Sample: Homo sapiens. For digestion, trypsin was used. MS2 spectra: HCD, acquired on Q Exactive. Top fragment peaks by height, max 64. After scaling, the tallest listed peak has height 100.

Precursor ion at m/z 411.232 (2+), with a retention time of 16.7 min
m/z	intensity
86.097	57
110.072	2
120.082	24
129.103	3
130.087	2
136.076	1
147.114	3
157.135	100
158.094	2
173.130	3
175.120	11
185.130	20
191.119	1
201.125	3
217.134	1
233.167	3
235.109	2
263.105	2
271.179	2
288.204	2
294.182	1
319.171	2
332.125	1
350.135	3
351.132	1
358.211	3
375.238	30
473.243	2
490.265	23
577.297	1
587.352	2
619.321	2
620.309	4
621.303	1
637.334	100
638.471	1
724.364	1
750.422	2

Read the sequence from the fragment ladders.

Precursor record: m/z 411.232 | charge 2+ | neutral mass 820.449 Da.

y ions, from the C-terminus, starting at water plus a proton (19.018):
y1 175.120: +156.102 = R
y2 288.204: +113.084 = L/I
y3 375.238: +87.034 = S
y4 490.265: +115.027 = D
y5 637.334: +147.069 = F
y6 750.422: +113.088 = L/I
Step from the last y ion to MH+: 71.03 = A

The spectrum matches AIFDSLR, whose calculated mass is 820.444 Da. Note that the steps do not separate L from I.

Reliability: 99%
Explained peaks: 86.10 is imm(L/I), 120.08 is imm(F), 157.14 is a2, 158.09 is y1-NH3, 173.13 is int. SL-CO, 175.12 is y1, 185.13 is b2, 201.13 is int. SL, 235.11 is int. FD-CO, 263.11 is int. FD, 271.18 is y2-NH3, 288.20 is y2, 319.17 is y5++, 332.13 is int. FDS-H2O, 350.14 is int. FDS, 358.21 is y3-NH3, 375.24 is y3, 473.24 is y4-NH3, 490.27 is y4, 619.32 is y5-H2O, 620.31 is y5-NH3, 637.33 is y5, 750.42 is y6